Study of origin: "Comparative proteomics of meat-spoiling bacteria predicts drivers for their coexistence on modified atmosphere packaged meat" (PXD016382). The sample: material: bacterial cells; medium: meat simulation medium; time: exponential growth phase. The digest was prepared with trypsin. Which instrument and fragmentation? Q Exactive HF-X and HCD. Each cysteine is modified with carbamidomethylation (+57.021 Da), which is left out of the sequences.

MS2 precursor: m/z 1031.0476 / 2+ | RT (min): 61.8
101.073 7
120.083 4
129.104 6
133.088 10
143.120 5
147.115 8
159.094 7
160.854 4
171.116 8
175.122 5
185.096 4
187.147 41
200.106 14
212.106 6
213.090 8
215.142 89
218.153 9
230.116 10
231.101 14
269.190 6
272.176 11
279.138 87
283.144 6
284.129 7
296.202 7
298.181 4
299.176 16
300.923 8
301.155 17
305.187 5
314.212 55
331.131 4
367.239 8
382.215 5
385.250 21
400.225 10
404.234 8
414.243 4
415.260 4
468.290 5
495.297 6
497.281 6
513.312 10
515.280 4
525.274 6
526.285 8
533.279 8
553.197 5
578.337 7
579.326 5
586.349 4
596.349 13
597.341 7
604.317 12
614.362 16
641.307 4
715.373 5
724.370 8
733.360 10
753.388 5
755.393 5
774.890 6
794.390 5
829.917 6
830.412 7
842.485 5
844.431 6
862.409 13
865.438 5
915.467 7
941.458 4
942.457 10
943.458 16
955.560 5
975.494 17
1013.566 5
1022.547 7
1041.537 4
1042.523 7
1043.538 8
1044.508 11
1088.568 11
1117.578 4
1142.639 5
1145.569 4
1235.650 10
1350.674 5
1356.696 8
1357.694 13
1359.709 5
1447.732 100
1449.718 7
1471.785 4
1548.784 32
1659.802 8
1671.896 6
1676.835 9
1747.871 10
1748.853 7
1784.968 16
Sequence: TLVAQTPDFLLEEAEWAK, 99%
Elemental formula: C95H145N21O30; Precursor error: +16.5 ppm; Cleavages seen: 16 of 17; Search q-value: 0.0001; Organism: Brochothrix thermosphacta; Order not shown by the fragments: T1-L2
Annotated peaks: 147.115 y1, 218.153 y2, 404.234 y3, 533.279 y4, 604.317 y5, 733.360 y6, 862.409 y7, 975.494 y8, 1088.568 y9, 1235.650 y10, 1350.674 y11, 1447.732 y12, 724.370 y12^2, 1548.784 y13, 774.890 y13^2, 1676.835 y14, 1747.871 y15, 215.142 b2, 314.212 b3, 385.250 b4, 513.312 b5, 614.362 b6, 129.104 y1-H2O, 715.373 y12-H2O^2, 1659.802 y14-NH3, 829.917 y14-H2O^2, 830.412 y14-NH3^2, 865.438 y15-H2O^2, 915.467 y16-NH3^2, 296.202 b3-H2O, 367.239 b4-H2O, 495.297 b5-H2O, 596.349 b6-H2O, 597.341 b6-NH3, 187.147 a2, 143.120 internal VA-CO, 171.116 internal VA, 185.096 internal PD-CO, 200.106 internal AQ, 212.106 internal QT-H2O, 213.090 internal PD, 230.116 internal QT, 283.144 internal AQT-H2O, 299.176 internal VAQ, 301.155 internal AQT, 400.225 internal VAQT, 101.073 Imm-Q, 120.083 Imm-F, 159.094 Imm-W